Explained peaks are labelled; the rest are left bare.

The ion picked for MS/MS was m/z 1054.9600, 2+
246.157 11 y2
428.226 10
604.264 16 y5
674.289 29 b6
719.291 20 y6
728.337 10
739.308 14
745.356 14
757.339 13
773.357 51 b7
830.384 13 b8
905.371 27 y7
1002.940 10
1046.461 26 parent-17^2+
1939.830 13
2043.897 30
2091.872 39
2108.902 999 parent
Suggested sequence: GNGNIW(+31.99)VGGM(+15.99)GIWDDQDAR (35%)

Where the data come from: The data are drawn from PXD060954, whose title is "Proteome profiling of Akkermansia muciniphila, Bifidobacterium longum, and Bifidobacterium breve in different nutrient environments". Biological source: Akkermansia muciniphila ATCC BAA-835. Conditions of this sample: strain: ATCC BAA-835; treatment: monoculture; medium: BHI base medium; material: cell pellet; time: 24 h. Enzyme used for proteolysis: trypsin. Recorded on timsTOF Pro.